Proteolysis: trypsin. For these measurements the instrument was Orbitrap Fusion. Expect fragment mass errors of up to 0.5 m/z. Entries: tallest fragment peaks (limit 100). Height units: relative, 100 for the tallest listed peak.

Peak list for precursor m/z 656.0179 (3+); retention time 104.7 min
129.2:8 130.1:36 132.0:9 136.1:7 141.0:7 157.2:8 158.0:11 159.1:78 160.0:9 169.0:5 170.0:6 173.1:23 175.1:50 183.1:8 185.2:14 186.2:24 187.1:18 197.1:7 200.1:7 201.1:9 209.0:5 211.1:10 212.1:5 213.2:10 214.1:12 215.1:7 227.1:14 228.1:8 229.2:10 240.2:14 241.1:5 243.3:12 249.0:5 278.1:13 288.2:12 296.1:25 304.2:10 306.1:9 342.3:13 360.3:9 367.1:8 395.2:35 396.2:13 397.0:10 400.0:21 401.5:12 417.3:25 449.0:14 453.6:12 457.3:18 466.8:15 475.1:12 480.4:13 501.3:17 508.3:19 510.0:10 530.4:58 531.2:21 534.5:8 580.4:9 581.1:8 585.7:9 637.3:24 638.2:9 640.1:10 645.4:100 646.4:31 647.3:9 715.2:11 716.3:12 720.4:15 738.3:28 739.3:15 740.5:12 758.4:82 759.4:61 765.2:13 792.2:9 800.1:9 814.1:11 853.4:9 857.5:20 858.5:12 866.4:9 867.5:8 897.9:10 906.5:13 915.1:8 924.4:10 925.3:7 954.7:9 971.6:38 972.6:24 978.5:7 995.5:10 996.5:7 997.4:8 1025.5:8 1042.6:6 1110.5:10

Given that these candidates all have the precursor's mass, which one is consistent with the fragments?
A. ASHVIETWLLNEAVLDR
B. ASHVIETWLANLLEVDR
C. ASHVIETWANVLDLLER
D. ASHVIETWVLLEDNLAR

Choice C, ASHVIETWANVLDLLER. Matched b and y ion counts: 9 for A, 10 for B, 18 for C and 9 for D.

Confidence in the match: almost certain
Ions assigned:
141.0  b(2)-H2O
175.1  y(1)
296.1  b(3)
304.2  y(2)
395.2  b(4)
396.2  b(4) isotope
417.3  y(3)
508.3  b(5)
530.4  y(4)
531.2  y(4) isotope
637.3  b(6)
638.2  b(6) isotope
645.4  y(5)
646.4  y(5) isotope
720.4  b(7)-H2O
738.3  b(7)
739.3  b(7) isotope
758.4  y(6)
857.5  y(7)
858.5  y(7) isotope
924.4  b(8)
925.3  b(8) isotope
971.6  y(8)
972.6  y(8) isotope
995.5  b(9)
996.5  b(9) isotope
1025.5  y(9)-NH3
1042.6  y(9)